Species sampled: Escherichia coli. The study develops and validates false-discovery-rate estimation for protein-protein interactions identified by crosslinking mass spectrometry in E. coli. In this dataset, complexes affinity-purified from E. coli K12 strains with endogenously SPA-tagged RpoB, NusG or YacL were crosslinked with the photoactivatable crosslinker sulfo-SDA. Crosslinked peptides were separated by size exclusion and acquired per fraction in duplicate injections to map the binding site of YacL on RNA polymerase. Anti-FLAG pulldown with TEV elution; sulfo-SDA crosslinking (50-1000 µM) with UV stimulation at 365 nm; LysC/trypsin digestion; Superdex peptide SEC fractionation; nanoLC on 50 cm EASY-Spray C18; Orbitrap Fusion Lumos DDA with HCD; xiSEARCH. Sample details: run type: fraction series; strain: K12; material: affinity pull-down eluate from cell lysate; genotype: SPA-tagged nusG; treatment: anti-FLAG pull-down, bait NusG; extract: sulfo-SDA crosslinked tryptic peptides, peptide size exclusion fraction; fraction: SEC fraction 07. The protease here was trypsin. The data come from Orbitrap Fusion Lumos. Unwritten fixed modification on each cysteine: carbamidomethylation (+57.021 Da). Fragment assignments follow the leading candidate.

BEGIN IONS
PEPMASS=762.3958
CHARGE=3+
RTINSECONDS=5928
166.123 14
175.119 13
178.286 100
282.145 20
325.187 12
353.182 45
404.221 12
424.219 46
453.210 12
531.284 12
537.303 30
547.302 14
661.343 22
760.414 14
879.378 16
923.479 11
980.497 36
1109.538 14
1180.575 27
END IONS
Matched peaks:
175.119: y1
547.302: y5
661.343: y6
760.414: y7
923.479: y8
980.497: y9
1109.538: y10
1180.575: y11
282.145: b3
353.182: b4
424.219: b5
537.303: b6
325.187: a4
Proposed sequence: [Gln->pyro-Glu]-QVAAALVQAGNVAEGYVNGMLAR
Estimated confidence: confident
Theoretical neutral mass: 2284.1634 Da; Matched intensity: 65%; Bond coverage: 12 of 22; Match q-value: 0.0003; Taxon: Escherichia coli